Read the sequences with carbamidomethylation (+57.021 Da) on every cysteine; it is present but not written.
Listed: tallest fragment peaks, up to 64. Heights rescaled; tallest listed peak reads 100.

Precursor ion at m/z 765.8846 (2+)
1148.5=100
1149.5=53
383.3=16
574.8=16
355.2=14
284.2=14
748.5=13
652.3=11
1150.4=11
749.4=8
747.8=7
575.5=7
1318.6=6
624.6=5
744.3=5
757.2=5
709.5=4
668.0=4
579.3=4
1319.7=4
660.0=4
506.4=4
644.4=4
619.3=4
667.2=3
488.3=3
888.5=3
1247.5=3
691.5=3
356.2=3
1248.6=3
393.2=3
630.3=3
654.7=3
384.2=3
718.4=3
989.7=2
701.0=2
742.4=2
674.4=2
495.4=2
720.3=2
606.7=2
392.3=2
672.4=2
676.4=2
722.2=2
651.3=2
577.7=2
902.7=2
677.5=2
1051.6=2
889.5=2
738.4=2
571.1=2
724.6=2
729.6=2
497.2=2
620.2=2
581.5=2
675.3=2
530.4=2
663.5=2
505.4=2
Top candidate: IVAVPYQPEASGHY
Probability: 99%
Formula: C71H103N17O21 | Calculated monoisotopic mass: 1529.7514 Da | Cleavages seen: 5 of 13 | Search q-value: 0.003 | Organism: Myxococcus xanthus | Measured neutral mass: 1529.755 Da | Residues the ladder does not order: P5-Y6, Q7-Y14
Peak annotations:
| m/z | ion |
|---|---|
| 284.2 | b3 |
| 355.2 | a4 |
| 383.3 | b4 |
| 384.2 | b4 isotope |
| 574.8 | y10^2 |
| 709.5 | y13^2 |
| 742.4 | y7-18 |
| 888.5 | y8 |
| 889.5 | y8 isotope |
| 1148.5 | y10 |
| 1149.5 | y10 isotope |
| 1247.5 | y11 |
| 1248.6 | y11 isotope |
| 1318.6 | y12 |
| 1319.7 | y12 isotope |

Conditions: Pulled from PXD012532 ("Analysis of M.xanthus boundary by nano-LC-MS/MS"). Material from Myxococcus xanthus DK 1622 was analysed. Sample conditions: strain: DK1622; material: colony cells from interaction zone; medium: CTT agar (1.5%); pairing: wild type with wild type (non-boundary); genotype: wild type. Peptides were generated by digestion with trypsin. How were the spectra acquired? On LTQ Orbitrap Velos, using CID. Fragment tolerance: 0.5 m/z.